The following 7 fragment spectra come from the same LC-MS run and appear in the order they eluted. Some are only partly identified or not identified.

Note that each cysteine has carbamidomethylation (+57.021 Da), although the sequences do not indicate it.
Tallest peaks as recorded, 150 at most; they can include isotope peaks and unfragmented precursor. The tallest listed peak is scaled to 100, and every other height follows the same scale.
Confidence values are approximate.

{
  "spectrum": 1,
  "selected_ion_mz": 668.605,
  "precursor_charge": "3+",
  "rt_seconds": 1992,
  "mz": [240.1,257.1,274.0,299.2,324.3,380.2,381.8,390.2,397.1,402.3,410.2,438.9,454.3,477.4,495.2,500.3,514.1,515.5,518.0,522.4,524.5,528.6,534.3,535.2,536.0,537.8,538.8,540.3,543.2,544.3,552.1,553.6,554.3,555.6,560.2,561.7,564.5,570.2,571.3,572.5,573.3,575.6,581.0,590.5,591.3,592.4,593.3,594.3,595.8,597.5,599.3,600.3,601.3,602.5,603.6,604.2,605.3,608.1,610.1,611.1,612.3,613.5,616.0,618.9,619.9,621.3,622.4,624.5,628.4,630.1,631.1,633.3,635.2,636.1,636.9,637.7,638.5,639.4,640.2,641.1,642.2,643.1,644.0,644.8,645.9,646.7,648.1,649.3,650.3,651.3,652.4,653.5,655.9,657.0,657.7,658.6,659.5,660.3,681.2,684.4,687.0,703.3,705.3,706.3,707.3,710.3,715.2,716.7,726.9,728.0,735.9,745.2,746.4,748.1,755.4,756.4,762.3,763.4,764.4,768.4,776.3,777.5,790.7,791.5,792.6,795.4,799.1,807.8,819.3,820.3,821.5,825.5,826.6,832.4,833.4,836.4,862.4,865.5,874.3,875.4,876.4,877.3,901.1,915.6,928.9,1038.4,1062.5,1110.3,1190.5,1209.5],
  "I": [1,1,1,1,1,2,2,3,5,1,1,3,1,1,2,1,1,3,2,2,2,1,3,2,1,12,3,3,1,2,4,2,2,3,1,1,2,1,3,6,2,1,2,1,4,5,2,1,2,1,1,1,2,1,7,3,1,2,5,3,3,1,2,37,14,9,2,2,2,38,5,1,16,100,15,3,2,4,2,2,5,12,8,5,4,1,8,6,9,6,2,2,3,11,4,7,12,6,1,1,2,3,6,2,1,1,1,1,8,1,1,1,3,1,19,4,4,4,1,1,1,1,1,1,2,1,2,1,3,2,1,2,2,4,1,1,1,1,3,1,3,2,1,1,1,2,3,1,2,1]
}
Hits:
#1 KQS[Phospho]AGPNS[Phospho]PTGGGGGGGSGGTR, 0.98
Assignments: 390.2 (y4), 438.9 (y12++), 537.8 (y14++), 544.3 (b11-H3PO4++), 552.1 (b5), 591.3 (y7), 621.3 (y15++ or a6), 630.1 (b14-H3PO4++), 636.1 (precursor-H3PO4+++), 650.3 (b13++), 658.6 (b15-H3PO4++), 687.0 (b16-H3PO4++), 705.3 (y9), 706.3 (y9 isotope), 726.9 (y17++ or b16-H2O++), 755.4 (y18++ or b17-H2O++), 762.3 (y10), 763.4 (b7), 764.4 (b7 isotope), 819.3 (y11), 820.3 (y11 isotope), 825.5 (y20-H3PO4++), 832.4 (b8-H3PO4), 833.4 (b8-H3PO4 isotope), 876.4 (y12), 877.3 (y12 isotope)

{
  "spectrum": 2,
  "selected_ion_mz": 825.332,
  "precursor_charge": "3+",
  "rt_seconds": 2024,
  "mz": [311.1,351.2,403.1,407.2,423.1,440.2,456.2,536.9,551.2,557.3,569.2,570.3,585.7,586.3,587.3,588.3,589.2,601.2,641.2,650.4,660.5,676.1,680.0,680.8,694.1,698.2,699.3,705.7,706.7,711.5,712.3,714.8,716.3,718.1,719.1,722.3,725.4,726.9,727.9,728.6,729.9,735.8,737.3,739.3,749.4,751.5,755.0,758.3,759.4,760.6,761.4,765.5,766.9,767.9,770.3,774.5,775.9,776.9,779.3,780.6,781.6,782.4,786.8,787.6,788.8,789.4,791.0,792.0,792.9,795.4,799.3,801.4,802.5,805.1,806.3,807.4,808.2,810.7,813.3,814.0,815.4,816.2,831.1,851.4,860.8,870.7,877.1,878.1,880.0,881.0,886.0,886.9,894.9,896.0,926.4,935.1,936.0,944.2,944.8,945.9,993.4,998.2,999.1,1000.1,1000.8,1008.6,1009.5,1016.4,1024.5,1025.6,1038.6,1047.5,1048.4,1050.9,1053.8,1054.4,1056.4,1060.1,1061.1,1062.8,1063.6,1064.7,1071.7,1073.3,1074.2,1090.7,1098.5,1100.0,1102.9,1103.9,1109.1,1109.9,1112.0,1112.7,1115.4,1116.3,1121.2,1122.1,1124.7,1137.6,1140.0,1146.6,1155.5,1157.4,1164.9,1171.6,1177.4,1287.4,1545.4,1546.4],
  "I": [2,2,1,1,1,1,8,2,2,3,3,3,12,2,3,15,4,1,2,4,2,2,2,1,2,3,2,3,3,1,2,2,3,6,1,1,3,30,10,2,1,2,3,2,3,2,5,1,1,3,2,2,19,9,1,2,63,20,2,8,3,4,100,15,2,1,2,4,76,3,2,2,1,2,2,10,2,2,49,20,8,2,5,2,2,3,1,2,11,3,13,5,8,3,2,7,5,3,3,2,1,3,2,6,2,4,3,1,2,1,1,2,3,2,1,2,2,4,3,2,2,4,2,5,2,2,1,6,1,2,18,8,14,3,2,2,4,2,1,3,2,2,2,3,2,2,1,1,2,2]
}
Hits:
#1 EKAEEEGGSEEEGSDRS[Phospho]PQESK, 0.95
Assignments: 569.2 (b5-H2O), 585.7 (y10++), 587.3 (b5), 588.3 (y5 or b11++), 650.4 (y11++), 737.3 (y6-H2O), 792.9 (precursor-H3PO4+++), 813.3 (y7-H3PO4 or b8-NH3), 814.0 (y14-H2O++), 831.1 (y16-H3PO4++), 880.0 (y16++), 894.9 (b17-H3PO4++), 1024.5 (y19-H3PO4++), 1060.1 (y20-H3PO4++), 1109.1 (y20++), 1112.0 (b20-H2O++), 1121.2 (b20++)

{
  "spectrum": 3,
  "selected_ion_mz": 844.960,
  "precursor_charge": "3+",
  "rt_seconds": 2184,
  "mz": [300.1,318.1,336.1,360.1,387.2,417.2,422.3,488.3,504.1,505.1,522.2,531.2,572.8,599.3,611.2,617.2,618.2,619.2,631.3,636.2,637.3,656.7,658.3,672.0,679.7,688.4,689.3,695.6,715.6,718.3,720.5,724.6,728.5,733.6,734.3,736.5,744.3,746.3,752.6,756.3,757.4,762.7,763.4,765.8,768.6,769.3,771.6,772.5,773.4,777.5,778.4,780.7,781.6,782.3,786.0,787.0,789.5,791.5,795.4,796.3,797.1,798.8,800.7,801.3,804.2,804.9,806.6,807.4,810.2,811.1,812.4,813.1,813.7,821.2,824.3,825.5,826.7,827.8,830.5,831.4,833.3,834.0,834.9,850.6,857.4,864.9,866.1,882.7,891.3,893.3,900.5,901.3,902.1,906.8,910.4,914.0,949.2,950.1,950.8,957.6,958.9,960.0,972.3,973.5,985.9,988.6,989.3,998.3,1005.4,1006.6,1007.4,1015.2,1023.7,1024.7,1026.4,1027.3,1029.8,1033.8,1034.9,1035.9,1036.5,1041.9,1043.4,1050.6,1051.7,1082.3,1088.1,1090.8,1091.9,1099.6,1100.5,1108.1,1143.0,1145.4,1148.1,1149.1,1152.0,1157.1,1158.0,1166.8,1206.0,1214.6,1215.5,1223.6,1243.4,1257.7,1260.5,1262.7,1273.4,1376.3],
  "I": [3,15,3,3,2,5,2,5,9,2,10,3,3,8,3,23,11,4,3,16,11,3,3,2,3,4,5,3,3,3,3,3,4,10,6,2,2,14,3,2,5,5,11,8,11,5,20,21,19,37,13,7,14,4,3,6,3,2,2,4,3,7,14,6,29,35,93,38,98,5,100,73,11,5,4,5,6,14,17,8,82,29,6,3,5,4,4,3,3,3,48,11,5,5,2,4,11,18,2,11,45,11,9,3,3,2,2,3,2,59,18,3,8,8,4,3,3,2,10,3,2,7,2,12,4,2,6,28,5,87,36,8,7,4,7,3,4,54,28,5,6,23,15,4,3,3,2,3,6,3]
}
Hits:
#1 DDEKEPEEGEDDRDS[Phospho]ANGEDDS, 0.99
Assignments: 318.1 (y3-H2O), 336.1 (y3), 360.1 (b3), 488.3 (b4), 504.1 (y5-H2O), 505.1 (y5-H2O isotope), 522.2 (y5), 599.3 (b5-H2O), 617.2 (b5), 618.2 (b5 isotope), 636.2 (y6), 733.6 (b19+++), 768.6 (y20+++), 777.5 (b21-H3PO4+++), 781.6 (y14++), 806.6 (y21+++), 810.2 (b21+++), 812.4 (precursor-H3PO4+++), 830.5 (b14++), 864.9 (b15-H3PO4++), 891.3 (y9-H3PO4), 900.5 (b16-H3PO4++), 949.2 (b16++), 957.6 (b17-H3PO4++), 958.9 (y17++), 972.3 (b8 or y9-NH3), 985.9 (b18-H3PO4++), 989.3 (y9), 1006.6 (b17++), 1034.9 (b18++), 1050.6 (b19-H3PO4++), 1099.6 (b19++), 1108.1 (b20-H3PO4++), 1145.4 (y10), 1157.1 (b20++), 1214.6 (b21++), 1260.5 (y11), 1273.4 (b11)

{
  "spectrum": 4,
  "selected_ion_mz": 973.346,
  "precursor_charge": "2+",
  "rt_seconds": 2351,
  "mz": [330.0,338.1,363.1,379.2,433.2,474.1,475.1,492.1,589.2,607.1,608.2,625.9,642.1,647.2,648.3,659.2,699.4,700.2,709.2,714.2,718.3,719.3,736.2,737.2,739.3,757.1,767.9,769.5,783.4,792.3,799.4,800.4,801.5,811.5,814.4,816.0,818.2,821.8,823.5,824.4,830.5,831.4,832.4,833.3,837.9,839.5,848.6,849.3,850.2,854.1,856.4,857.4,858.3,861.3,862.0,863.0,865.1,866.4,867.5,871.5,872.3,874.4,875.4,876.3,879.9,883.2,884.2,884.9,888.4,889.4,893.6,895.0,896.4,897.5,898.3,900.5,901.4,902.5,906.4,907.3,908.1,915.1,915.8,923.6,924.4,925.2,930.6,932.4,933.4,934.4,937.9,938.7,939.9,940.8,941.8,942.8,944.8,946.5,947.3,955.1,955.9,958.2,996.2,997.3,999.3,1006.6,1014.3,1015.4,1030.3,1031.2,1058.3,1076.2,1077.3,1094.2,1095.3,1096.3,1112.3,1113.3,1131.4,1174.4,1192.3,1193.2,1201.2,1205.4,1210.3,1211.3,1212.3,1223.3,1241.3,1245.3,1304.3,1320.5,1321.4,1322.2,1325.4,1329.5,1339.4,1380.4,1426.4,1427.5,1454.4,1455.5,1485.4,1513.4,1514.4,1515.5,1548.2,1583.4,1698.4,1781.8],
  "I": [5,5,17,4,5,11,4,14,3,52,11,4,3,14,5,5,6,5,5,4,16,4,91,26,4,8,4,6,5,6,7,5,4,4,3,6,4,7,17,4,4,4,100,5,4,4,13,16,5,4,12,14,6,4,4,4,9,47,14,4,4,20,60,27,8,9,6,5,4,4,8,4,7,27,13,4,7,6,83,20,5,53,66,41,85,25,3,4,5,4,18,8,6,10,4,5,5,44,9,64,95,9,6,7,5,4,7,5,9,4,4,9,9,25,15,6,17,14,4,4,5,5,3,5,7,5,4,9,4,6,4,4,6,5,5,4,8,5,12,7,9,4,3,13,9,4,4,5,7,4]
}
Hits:
#1 ESSEST[Phospho]NTT[Phospho]IEDEDTK, 0.35
#2 ESSEST[Phospho]NT[Phospho]TIEDEDTK, 0.25
#3 ESSES[Phospho]TNTT[Phospho]IEDEDTK, 0.20
#4 ESSES[Phospho]TNT[Phospho]TIEDEDTK, 0.10
The fragments leave the site open.
Assignments (top candidate): 363.1 (y3), 433.2 (b4), 474.1 (y4-H2O), 492.1 (y4), 589.2 (y5-H2O), 607.1 (y5), 608.2 (y5 isotope), 718.3 (y6-H2O), 736.2 (y6), 737.2 (y6 isotope), 757.1 (y12++), 818.2 (b8-H3PO4), 831.4 (y7-H2O), 849.3 (y7), 850.2 (y7 isotope), 856.4 (y14-H2O++), 924.4 (precursor-H3PO4++), 932.4 (y8-H3PO4), 999.3 (b9-H3PO4), 1030.3 (y8), 1031.2 (y8 isotope), 1112.3 (b10-H3PO4), 1113.3 (b10-H3PO4 isotope), 1131.4 (y9), 1192.3 (b10-H2O), 1210.3 (b10), 1211.3 (b10 isotope), 1241.3 (b11-H3PO4), 1245.3 (y10), 1321.4 (b11-H2O), 1339.4 (b11), 1426.4 (y11), 1427.5 (y11 isotope), 1454.4 (b12), 1455.5 (b12 isotope), 1485.4 (b13-H3PO4), 1513.4 (y12), 1514.4 (y12 isotope), 1583.4 (b13), 1698.4 (b14)

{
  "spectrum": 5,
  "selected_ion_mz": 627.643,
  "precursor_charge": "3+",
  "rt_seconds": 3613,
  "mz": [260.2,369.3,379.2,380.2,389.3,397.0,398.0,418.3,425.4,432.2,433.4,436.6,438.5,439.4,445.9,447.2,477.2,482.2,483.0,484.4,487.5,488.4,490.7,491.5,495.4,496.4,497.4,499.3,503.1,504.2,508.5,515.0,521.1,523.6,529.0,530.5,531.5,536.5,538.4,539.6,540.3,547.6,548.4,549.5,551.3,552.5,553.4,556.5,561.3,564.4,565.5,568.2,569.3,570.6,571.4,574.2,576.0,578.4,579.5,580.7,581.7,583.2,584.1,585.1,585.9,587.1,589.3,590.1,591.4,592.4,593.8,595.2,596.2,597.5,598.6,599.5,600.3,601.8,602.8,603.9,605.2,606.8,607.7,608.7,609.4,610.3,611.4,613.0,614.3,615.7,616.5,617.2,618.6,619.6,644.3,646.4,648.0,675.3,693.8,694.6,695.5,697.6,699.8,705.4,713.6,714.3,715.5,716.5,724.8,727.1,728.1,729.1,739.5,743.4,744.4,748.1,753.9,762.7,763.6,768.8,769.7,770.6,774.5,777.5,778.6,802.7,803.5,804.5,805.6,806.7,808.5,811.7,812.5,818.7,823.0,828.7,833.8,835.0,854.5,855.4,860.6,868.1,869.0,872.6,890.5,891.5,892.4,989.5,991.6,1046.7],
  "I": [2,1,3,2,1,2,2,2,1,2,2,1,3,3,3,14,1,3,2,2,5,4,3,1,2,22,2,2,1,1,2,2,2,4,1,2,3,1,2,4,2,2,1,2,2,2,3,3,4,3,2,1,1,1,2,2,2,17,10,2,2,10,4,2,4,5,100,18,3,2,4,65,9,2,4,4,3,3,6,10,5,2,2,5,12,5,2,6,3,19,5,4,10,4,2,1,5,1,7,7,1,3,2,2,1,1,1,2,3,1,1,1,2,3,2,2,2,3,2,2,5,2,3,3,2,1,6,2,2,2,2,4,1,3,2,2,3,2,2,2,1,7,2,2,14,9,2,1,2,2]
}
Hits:
#1 RQAQS[Phospho]PSGVSSEVEVLK, 0.75
#2 RQAQSPS[Phospho]GVSSEVEVLK, 0.25
The fragments leave the site open.
Assignments (top candidate): 484.4 (b4), 496.4 (b9++), 583.2 (b11++), 595.2 (precursor-H3PO4+++), 615.7 (y12++), 716.5 (y6), 803.5 (y7), 804.5 (y7 isotope), 890.5 (y8), 891.5 (y8 isotope)

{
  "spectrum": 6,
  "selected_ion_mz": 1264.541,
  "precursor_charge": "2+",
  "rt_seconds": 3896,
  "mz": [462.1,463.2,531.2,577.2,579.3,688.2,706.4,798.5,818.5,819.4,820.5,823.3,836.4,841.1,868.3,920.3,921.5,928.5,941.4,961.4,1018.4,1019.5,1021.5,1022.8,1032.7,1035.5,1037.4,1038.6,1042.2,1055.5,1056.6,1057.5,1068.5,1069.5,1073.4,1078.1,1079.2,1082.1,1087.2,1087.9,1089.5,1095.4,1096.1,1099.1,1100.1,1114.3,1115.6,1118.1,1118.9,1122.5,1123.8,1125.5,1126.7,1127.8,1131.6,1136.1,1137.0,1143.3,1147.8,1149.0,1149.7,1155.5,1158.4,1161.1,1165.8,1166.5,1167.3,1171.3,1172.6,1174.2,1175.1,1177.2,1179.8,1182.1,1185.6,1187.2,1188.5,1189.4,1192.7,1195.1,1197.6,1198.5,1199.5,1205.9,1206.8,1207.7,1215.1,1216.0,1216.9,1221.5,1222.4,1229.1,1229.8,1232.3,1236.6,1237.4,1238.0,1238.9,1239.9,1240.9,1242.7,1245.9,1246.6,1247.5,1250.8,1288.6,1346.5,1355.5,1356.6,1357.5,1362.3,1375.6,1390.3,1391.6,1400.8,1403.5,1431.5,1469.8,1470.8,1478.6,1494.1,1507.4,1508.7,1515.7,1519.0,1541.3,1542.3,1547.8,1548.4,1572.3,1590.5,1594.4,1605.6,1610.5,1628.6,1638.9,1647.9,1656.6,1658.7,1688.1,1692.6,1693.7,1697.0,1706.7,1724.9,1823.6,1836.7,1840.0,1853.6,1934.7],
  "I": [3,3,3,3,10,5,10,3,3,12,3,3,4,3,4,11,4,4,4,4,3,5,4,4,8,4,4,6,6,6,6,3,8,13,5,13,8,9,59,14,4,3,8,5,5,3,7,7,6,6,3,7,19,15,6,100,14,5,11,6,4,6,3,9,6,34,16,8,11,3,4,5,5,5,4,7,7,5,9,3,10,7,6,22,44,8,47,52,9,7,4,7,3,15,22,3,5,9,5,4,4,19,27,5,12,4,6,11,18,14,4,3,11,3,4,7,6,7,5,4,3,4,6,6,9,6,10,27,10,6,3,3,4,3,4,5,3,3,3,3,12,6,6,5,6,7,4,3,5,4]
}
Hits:
#1 GSLPPAALESSDS[Phospho]TNTTIEDEDAK, 0.50
#2 GSLPPAALESS[Phospho]DSTNTTIEDEDAK, 0.15
#3 GSLPPAALES[Phospho]SDSTNTTIEDEDAK, 0.15
The fragments leave the site open.
Assignments (top candidate): 462.1 (y4), 577.2 (y5), 706.4 (y6), 818.5 (b9-H2O), 819.4 (y7), 820.5 (y7 isotope), 836.4 (b9), 920.3 (y8), 921.5 (y8 isotope), 1021.5 (y9), 1087.2 (y21-H3PO4++), 1087.9 (y20++), 1125.5 (b12), 1136.1 (y21++), 1192.7 (y22++), 1216.0 (precursor-H3PO4++), 1236.6 (y11), 1375.6 (b14-H2O), 1605.6 (y14), 1692.6 (y15), 1693.7 (y15 isotope), 1724.9 (b18-H3PO4), 1836.7 (y17-H3PO4)

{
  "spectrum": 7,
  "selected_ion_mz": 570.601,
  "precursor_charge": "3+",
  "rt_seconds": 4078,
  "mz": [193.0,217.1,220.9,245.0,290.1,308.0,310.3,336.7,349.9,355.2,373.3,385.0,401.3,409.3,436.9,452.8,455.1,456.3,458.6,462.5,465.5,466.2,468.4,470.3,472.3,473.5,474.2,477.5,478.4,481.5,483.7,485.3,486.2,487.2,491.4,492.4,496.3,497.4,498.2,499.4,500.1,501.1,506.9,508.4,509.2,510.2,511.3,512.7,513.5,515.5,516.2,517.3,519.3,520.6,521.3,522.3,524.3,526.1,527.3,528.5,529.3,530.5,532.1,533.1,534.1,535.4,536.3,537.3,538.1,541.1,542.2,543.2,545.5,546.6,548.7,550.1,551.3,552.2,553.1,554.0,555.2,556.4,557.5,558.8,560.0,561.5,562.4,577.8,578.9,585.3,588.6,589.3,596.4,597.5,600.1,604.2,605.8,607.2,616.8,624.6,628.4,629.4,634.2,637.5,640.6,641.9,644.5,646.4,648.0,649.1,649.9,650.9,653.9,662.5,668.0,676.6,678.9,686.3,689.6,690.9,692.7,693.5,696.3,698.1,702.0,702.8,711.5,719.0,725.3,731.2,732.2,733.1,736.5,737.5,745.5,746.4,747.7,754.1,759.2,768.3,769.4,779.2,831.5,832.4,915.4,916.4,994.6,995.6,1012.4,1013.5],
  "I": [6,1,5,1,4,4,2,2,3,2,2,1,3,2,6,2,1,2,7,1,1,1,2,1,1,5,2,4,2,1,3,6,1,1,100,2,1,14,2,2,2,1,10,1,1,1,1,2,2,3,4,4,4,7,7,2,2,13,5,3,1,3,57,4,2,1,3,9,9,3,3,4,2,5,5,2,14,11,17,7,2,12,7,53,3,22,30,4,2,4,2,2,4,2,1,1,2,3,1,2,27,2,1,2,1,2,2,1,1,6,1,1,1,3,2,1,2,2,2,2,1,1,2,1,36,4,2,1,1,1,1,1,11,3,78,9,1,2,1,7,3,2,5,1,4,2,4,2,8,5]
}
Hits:
#1 GYSFTTT[Phospho]AEREIVR, 0.60
#2 GYSFTT[Phospho]TAEREIVR, 0.35
The fragments leave the site open.
Assignments (top candidate): 220.9 (b2), 308.0 (b3), 491.4 (y12-H2O+++), 497.4 (y12+++), 538.1 (precursor-H3PO4+++), 548.7 (b10-H3PO4++), 556.4 (b5), 628.4 (y10++), 702.0 (y11++), 736.5 (y12-H2O++), 745.5 (y12++)

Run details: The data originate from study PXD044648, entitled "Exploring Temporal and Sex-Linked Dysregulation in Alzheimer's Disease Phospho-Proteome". This sample is of Mus musculus origin. Global hippocampal phosphoproteome profiling of the 5XFAD familial Alzheimer's disease mouse model versus wild-type mice across three ages (three, six and nine months) with equal numbers of males and females. These runs belong to the nine-month time point. Recorded for this sample: material: hippocampus; time: 9 months of age; extract: TiO2-enriched phosphopeptides. The digestion used trypsin. MS instrument: LTQ Orbitrap Elite | fragmentation: CID. Fragment tolerance: 0.5 m/z.